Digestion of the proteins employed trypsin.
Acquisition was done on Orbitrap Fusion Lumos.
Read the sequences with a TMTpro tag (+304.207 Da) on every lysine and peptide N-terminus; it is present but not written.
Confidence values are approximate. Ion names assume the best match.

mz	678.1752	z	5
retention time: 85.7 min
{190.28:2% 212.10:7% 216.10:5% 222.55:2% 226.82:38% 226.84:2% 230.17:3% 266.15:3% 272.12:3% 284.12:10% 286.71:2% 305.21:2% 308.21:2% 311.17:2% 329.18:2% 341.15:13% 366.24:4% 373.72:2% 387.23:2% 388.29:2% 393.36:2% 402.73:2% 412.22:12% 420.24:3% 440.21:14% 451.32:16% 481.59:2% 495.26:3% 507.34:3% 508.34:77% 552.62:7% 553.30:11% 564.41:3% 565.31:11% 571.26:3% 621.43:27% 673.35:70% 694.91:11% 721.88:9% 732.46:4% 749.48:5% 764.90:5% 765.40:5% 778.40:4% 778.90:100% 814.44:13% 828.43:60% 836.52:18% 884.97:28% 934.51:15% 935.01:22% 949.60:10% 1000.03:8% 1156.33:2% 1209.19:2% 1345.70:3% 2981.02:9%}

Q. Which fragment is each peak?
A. y1 +K (451.32), y2 +G (508.34), y3 +L (621.43), y4 +Q (749.48), y5 +S (836.52), y6 +I (949.60), y11++ (694.91), b1 +D (420.24), b4++ +EVR (402.73), b7++ +PID (565.31), b9 +TD (1345.70), b9++ (673.35), b10++ +P (721.88), b11++ +N (778.90), b12++ +V (828.43), b13++ +L (884.97), b14++ +V (934.51), b15++ +M (1000.03), y4-NH3 (732.46), internal PN (212.10), internal SQ (216.10), internal DGV (272.12), internal PAD (284.12), internal PNV (311.17), internal ISQ (329.18), internal PADG (341.15), internal PADGV (440.21), internal PADGVI (553.30), tag ion (305.21), b14++ M+1 (935.01)

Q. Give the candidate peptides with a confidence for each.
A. DEVRPIDTDPNVLVMPADGVISQLGK
Match confidence: very high
Other candidates: none close

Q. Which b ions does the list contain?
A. b1, b4, b7, b9, b10, b11, b12, b13, b14 and b15.

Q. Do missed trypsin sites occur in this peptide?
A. No, none.